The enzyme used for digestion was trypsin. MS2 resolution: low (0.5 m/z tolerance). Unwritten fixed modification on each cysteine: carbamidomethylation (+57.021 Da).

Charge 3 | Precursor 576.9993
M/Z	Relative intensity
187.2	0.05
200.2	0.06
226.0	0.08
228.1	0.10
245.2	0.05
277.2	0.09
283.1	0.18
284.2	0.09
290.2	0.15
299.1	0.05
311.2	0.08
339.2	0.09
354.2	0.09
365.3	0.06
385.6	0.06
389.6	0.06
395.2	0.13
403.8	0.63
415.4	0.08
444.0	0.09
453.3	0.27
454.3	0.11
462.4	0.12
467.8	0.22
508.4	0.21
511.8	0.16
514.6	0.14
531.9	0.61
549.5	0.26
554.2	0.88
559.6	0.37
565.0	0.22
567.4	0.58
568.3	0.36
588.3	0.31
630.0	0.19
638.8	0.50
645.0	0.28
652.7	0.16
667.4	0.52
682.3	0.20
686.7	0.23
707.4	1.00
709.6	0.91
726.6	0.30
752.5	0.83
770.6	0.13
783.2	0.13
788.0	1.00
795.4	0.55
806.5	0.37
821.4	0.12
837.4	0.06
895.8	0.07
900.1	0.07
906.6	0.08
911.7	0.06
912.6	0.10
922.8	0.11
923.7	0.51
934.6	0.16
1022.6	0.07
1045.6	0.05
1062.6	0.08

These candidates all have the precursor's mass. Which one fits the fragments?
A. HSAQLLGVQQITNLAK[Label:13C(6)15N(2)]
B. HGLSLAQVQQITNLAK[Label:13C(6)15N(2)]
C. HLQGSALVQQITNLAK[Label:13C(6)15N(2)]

Option: B; peptide: HGLSLAQVQQITNLAK[Label:13C(6)15N(2)]. How many b and y ions match? 23 for A, 26 for B and 24 for C.

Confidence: firm
Fragment annotation:
226.0  y2
290.2  b3-H2O or b6++
339.2  y3
354.2  b7++
395.2  b4
403.8  b8++
453.3  y4
454.3  y4 iso1
462.4  y8++
467.8  b9++
508.4  b5
511.8  y9++
531.9  b10++
554.2  y5
588.3  b11++
630.0  b12-H2O++
638.8  b12++
667.4  y6
707.4  b7
752.5  b14++
788.0  b15++
795.4  y7
806.5  b8
923.7  y8
934.6  b9
1022.6  y9
1045.6  b10-NH3
1062.6  b10